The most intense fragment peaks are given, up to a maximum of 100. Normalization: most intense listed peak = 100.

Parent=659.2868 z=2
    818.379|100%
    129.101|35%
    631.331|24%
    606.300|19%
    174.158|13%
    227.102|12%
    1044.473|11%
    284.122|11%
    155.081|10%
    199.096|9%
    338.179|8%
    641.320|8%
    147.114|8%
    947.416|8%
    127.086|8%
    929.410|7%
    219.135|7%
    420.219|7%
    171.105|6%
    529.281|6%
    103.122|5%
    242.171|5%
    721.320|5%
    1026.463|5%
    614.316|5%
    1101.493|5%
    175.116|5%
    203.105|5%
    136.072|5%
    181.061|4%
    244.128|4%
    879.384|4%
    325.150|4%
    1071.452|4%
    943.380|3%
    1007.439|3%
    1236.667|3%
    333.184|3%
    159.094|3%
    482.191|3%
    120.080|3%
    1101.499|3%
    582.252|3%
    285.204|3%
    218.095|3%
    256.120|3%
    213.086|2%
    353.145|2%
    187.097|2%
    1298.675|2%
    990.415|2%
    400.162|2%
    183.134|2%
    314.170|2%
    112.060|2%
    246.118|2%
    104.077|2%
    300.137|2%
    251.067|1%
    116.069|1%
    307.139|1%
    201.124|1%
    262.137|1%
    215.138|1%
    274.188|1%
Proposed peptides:
* ESGPEPDWSSAR, probability 99%
Mods: none; Elemental formula: C55H80N16O22; Monoisotopic mass: 1316.5633 Da; Backbone bonds with an ion: 9 of 11; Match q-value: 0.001; Precursor neutral mass: 1316.559 Da; Order not fixed by the main ion series: E1-S2, S10-A11
Fragment ions: 175.116 [y1 +R], 333.184 [y3 +SA], 420.219 [y4 +S], 606.300 [y5 +W], 721.320 [y6 +D], 818.379 [y7 +P], 947.416 [y8 +E], 1044.473 [y9 +P], 1101.493 [y10 +G], 929.410 [y8-H2O], 1026.463 [y9-H2O], 353.145 [b4-H2O], 482.191 [b5-H2O], 127.086 [internal GP-CO], 155.081 [internal GP], 213.086 [internal PD], 227.102 [internal PE], 284.122 [internal GPE], 159.094 [imm. W]

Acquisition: The protein sample was treated with trypsin for digestion.